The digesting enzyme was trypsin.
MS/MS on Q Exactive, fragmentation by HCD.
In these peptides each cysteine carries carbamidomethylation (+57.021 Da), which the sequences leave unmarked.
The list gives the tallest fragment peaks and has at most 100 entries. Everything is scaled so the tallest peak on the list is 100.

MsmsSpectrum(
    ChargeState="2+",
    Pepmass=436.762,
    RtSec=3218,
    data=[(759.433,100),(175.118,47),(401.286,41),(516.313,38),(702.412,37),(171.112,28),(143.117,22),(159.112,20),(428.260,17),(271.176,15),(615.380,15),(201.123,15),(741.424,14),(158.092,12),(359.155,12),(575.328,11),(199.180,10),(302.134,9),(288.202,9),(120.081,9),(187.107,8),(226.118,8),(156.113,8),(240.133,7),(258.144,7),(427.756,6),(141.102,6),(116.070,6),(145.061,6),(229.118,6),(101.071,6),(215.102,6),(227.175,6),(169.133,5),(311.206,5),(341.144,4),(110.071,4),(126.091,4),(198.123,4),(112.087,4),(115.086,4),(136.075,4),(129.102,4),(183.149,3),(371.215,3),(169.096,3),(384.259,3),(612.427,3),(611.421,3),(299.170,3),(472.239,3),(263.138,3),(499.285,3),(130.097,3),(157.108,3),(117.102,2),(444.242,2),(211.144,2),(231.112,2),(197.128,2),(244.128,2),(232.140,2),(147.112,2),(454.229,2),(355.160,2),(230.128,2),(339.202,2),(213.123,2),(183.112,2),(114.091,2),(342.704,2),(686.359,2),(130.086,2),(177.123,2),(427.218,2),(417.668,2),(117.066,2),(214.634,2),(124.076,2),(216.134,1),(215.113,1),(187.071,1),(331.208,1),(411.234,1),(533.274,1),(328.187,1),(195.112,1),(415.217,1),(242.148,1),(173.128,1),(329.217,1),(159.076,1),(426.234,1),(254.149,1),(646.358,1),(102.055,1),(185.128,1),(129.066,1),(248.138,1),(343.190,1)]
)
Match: IGSVDILR, confident
Calculated mass: 871.5127 Da; Share of listed intensity explained: 75%; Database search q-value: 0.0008; Specificity: one end was not made by the enzyme; Residues the ladder does not order: none
Marked peaks: y1 = 175.118, y2 = 288.202, y3 = 401.286, y4 = 516.313, y5 = 615.380, y6 = 702.412, y7 = 759.433, b2 = 171.112, b3 = 258.144, b5 = 472.239, y1-18 = 157.108, y1-17 = 158.092, y2-17 = 271.176, y3-17 = 384.259, y4-17 = 499.285, y6-18^2 = 342.704, y7-18 = 741.424, y7-18^2 = 371.215, b3-18 = 240.133, b4-18 = 339.202, b5-18 = 454.229, a2 = 143.117, a5 = 444.242, p-18^2 = 427.756, int GS-28 = 117.066, int GS = 145.061, int SV-28 = 159.112, int SV-18 = 169.096, int SV = 187.107, int IL-28 = 199.180, int DI-28 = 201.123, int VD = 215.102, int GSV-18 = 226.118, int IL = 227.175, int DI = 229.118, int GSV = 244.128, int SVD = 302.134, int VDI = 328.187, int GSVD = 359.155, int SVDI = 415.217, immonium R-17 = 112.087